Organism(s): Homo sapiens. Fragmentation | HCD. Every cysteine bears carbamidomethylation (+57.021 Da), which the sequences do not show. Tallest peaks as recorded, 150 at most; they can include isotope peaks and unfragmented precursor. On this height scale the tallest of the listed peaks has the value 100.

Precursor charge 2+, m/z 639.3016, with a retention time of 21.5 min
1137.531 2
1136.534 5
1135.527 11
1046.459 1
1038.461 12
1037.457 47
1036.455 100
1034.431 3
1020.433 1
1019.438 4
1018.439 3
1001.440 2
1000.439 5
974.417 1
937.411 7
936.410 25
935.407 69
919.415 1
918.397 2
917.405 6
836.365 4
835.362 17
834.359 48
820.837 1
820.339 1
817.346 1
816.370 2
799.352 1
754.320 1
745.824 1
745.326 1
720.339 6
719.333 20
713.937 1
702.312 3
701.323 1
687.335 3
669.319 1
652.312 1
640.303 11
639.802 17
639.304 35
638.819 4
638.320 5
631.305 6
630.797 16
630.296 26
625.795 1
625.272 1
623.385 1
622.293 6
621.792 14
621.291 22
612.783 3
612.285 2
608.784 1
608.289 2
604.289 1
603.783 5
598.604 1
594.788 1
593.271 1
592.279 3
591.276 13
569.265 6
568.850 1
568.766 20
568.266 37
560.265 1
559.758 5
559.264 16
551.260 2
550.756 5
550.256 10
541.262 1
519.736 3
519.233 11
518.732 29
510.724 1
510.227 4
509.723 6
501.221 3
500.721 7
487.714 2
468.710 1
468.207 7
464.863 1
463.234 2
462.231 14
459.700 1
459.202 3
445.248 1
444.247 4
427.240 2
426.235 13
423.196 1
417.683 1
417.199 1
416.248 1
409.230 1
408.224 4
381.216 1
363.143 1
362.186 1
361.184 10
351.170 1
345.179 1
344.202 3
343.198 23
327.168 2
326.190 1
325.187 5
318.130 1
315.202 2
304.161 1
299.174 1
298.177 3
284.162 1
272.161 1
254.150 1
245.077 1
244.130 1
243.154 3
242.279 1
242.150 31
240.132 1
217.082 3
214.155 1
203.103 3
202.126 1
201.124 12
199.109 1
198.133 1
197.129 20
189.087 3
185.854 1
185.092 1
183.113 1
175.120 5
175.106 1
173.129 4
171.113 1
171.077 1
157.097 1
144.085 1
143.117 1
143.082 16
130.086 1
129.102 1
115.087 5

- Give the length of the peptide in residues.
  A total of 12 residues.

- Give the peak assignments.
  * 115.087 = a_2
* 143.082 = b_2
* 143.117 = int(AV-CO)
* 144.085 = b_2 iso1
* 171.113 = int(AV)
* 173.129 = int(VT-CO)
* 175.106 = int(TT-CO)
* 175.120 = y_1
* 183.113 = int(VT-H2O)
* 185.092 = int(TT-H2O)
* 189.087 = int(TD-CO)
* 201.124 = int(VT)
* 202.126 = int(VT) iso1
* 203.103 = int(TT)
* 214.155 = a_3
* 217.082 = int(TD)
* 242.150 = b_3
* 243.154 = b_3 iso1
* 254.150 = int(AVT-H2O)
* 272.161 = int(AVT)
* 304.161 = y_2
* 315.202 = a_4
* 318.130 = int(TTD)
* 325.187 = b_4-H2O
* 326.190 = b_4-H2O iso1
* 343.198 = b_4
* 344.202 = b_4 iso1
* 361.184 = y_3
* 362.186 = y_3 iso1
* 416.248 = a_5
* 417.199 = int(VTTD)
* 417.683 = y_7²⁺
* 426.235 = b_5-H2O
* 427.240 = b_5-H2O iso1
* 444.247 = b_5
* 445.248 = b_5 iso1
* 459.202 = y_8-H2O²⁺
* 459.700 = y_8-H2O²⁺ iso1
* 462.231 = y_4
* 463.234 = y_4 iso1
* 468.207 = y_8²⁺
* 468.710 = y_8²⁺ iso1
* 509.723 = y_9-H2O²⁺
* 510.227 = y_9-H2O²⁺ iso1
* 518.732 = y_9²⁺
* 519.233 = y_9²⁺ iso1
* 519.736 = y_9²⁺ iso2
* 541.262 = b_6-H2O
* 559.758 = y_10-NH3²⁺
* 568.266 = y_10²⁺
* 568.766 = y_10²⁺ iso1
* 569.265 = y_10²⁺ iso2
* 591.276 = y_5
* 592.279 = y_5 iso1
* 603.783 = y_11²⁺
* 604.289 = y_11²⁺ iso1
* 630.296 = precursor-H2O²⁺
* 630.797 = precursor-H2O²⁺ iso1
* 639.304 = precursor²⁺
* 639.802 = precursor²⁺ iso1
* 640.303 = precursor²⁺ iso2
* 669.319 = b_7-H2O
* 687.335 = b_7
* 701.323 = y_6-H2O
* 702.312 = y_6-NH3
* 719.333 = y_6
* 720.339 = y_6 iso1
* 799.352 = b_8-NH3
* 816.370 = b_8
* 834.359 = y_7
* 835.362 = y_7 iso1
* 836.365 = y_7 iso2
* 935.407 = y_8
* 936.410 = y_8 iso1
* 937.411 = y_8 iso2
* 1018.439 = y_9-H2O
* 1036.455 = y_9
* 1037.457 = y_9 iso1
* 1038.461 = y_9 iso2
* 1135.527 = y_10
* 1136.534 = y_10 iso1
* 1137.531 = y_10 iso2

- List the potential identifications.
  - AAVTTDQETGER | firm, 99%

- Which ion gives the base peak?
  m/z 1036.455 is due to y_9, that is, the last 9 residues (TTDQETGER), charge 1+.

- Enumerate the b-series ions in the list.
  b2, b3, b4, b5, b7 and b8.

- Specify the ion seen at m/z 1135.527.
  The ion at m/z 1135.527 is y_10, corresponding to the last 10 residues (VTTDQETGER), charge 1+.

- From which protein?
  DNA replication licensing factor MCM3 (MCM3, P25205), residues 380 to 391.